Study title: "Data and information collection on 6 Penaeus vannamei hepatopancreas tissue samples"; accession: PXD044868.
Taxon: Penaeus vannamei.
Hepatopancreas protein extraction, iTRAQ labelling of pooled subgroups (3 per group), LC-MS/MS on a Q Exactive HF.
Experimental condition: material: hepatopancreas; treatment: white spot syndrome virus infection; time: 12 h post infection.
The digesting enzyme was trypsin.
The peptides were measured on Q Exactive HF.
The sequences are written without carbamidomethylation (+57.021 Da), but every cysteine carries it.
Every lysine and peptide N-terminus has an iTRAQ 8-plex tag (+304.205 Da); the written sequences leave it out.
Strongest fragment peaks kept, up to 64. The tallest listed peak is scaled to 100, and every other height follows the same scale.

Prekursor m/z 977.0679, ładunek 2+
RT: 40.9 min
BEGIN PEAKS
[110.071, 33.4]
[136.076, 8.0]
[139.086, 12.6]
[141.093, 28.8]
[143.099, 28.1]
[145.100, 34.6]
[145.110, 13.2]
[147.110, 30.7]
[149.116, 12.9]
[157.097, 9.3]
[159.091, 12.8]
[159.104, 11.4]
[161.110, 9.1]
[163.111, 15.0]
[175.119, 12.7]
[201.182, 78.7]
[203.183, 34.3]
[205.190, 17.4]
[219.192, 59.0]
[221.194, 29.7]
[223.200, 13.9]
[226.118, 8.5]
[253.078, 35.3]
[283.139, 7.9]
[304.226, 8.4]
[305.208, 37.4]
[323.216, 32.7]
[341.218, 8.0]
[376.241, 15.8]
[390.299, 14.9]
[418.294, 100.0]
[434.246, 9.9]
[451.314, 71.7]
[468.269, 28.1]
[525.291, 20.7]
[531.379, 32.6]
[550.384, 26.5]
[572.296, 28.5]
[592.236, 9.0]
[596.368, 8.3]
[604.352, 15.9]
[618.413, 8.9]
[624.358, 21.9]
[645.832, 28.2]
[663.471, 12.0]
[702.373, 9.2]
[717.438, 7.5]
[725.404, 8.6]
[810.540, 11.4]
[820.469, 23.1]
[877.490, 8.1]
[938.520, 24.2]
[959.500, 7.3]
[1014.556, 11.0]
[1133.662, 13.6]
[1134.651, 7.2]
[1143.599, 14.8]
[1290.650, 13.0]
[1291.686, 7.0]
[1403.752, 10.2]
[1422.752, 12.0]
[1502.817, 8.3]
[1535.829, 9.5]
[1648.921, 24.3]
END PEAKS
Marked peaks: y1+ +K 451.314, y2+ +V 550.384, y3+ +I 663.471, y4+ +F 810.540, y7+ +GHE 1133.662, y10+ +SSD 1422.752, y11+ +I 1535.829, b1+ +L 418.294, b2+ +I 531.379, b3+ +S 618.413, b5+ +SD 820.469, b6+ +G 877.490, b7+ +H 1014.556, b8+ +E 1143.599, b8++ 572.296, b9+ +F 1290.650, b9++ 645.832, b10+ +I 1403.752, b10++ 702.373, b11+ +V 1502.817, a1+ 390.299, H immonium 110.071
Top hit: LISSDGHEFIVK [99%]
PTMs: only the fixed ones | Elemental formula: C75[13C]14H145N21[15N]2O25 | Explained intensity: 38% | Cleavages seen: 10 of 11 | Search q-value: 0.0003 | Protein match: Elongin-C (C7M84_022329, A0A3R7NDT7) | Residues: 25-36 | Taxon: Penaeus vannamei | Measured neutral mass: 1952.121 Da | Order not shown by the fragments: S4-D5